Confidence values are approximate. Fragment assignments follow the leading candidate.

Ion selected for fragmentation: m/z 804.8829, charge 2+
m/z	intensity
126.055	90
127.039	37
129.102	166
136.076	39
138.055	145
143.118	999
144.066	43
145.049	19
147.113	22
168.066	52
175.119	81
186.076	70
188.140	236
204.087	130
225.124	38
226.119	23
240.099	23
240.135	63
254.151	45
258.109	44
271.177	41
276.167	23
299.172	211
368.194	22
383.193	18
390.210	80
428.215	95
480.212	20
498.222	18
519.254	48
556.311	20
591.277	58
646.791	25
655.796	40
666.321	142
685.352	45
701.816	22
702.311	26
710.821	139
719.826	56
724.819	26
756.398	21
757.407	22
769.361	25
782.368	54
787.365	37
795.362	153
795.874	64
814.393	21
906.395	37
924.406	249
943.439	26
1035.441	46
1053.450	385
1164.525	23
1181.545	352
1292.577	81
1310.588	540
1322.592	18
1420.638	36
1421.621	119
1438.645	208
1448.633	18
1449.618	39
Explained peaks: y(1) +R 175.119 | y(2) +T 276.167 | y(3) +N 390.210 | y(4) +E 519.254 | y(5) +F 666.321 | y(6) +E 795.362 | y(7) +E 924.406 | y(8) +E 1053.450 | y(9) +K 1181.545 | y(9)²⁺ 591.277 | y(10) +E 1310.588 | y(10)²⁺ 655.796 | y(11) +Q 1438.645 | y(11)²⁺ 719.826 | b(2) +(cam)-IQ 299.172 | b(3) +E 428.215 | b(4) +K 556.311 | b(5) +E 685.352 | b(6) +E 814.393 | b(7) +E 943.439 | y(7)-H2O 906.395 | y(8)-H2O 1035.441 | y(9)-NH3 1164.525 | y(10)-H2O 1292.577 | y(10)-H2O²⁺ 646.791 | y(11)-H2O 1420.638 | y(11)-NH3 1421.621 | y(11)-H2O²⁺ 710.821 | a(1) 143.118 | a(2) 271.177 | parent-H2O²⁺ 795.874 | int. QE-H2O 240.099 | int. QE 258.109
Peptide call: (cam)-IQEKEEEFENTR
Confidence in the match: fair
Runners-up: -
Neutral mass: 1607.751 Da

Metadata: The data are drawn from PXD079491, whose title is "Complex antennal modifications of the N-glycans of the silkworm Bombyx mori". Sample: Bombyx mori. Sample details: extract: HILIC glycopeptide enrichment, trypsin in-solution digest. The peptides come from proteins digested with trypsin. Instrument: Q Exactive HF, HCD.